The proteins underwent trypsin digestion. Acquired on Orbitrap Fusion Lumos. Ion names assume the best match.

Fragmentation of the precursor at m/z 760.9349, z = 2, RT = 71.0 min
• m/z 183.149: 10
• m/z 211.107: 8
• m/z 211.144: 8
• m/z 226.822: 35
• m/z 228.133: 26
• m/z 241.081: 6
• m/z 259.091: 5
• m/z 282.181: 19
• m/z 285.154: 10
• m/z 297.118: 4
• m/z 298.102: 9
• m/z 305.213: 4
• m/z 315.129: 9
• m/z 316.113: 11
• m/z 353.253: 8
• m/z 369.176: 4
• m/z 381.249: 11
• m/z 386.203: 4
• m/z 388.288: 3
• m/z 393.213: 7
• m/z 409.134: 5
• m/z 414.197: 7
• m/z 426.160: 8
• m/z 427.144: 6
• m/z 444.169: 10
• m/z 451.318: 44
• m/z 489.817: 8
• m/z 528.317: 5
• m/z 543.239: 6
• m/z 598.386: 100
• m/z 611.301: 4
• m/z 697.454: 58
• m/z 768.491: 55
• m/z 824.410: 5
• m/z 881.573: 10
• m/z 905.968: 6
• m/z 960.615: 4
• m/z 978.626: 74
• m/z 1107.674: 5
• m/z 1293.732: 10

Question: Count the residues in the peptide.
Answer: It has 11 residues.

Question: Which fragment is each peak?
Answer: int PL-CO (183.149); b2-NH3+ (211.107); int PL (211.144); b2+ (228.133); int EE-H2O (241.081); int EE (259.091); int PLA (282.181); b3+ (285.154); int QGE-H2O (297.118); int GEE-H2O (298.102); intact tag (305.213); int QGE (315.129); int GEE (316.113); int PLAV (381.249); a4+ (386.203); b4+ (414.197); int QGEE (444.169); y1+ (451.318); y6++ (489.817); int PLAVF (528.317); b5+ (543.239); y2+ (598.386); y3+ (697.454); y4+ (768.491); b8+ (824.410); y5+ (881.573); y6+ (978.626); y7+ (1107.674); y9+ (1293.732)

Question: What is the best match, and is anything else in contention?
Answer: VQGEEPLAVFK[TMTpro], 99%